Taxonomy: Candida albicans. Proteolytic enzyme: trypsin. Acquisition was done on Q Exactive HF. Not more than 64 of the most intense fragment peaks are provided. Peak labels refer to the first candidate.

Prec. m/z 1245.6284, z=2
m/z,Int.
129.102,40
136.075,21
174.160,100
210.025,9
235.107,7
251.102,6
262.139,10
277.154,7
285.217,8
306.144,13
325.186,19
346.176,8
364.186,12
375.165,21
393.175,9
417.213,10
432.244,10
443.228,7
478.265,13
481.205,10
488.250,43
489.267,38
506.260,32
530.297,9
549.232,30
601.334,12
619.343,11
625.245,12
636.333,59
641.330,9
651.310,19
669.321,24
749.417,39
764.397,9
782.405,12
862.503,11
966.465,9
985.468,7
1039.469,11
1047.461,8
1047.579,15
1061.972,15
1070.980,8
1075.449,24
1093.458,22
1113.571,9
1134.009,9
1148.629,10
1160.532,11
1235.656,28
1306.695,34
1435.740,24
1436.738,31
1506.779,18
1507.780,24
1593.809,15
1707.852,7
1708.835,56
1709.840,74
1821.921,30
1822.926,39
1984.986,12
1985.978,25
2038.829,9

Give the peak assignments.
  129.102 y1-H2O
  136.075 imm. Y
  235.107 int AY
  251.102 int YS
  262.139 y2
  277.154 int LY
  306.144 b3
  346.176 int YSL-H2O
  364.186 int YSL
  375.165 b4-H2O
  393.175 b4
  432.244 y4
  478.265 a5
  488.250 b5-H2O
  489.267 y5
  506.260 b5
  636.333 y6
  641.330 a6
  651.310 b6-H2O
  669.321 b6
  749.417 y7
  764.397 b7-H2O
  782.405 b7
  862.503 y8
  1047.579 y10
  1148.629 y11
  1235.656 y12
  1306.695 y13
  1435.740 y14
  1436.738 y14 M+1
  1506.779 y15
  1507.780 y15 M+1
  1593.809 y16
  1708.835 y17
  1709.840 y17 M+1
  1821.921 y18
  1822.926 y18 M+1
  1984.986 y19
  1985.978 y19 M+1

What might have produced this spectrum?
AAYSLYLN[Deamidated]SAEASTGQIIFGGIDK
Match confidence: almost certain

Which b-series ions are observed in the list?
b3, b4, b5, b6 and b7.

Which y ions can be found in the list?
y2, y4, y5, y6, y7, y8, y10, y11, y12, y13, y14, y15, y16, y17, y18 and y19.

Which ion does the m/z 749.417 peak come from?
What appears at m/z 749.417 is y7, namely the last 7 residues (IFGGIDK), charge 1+.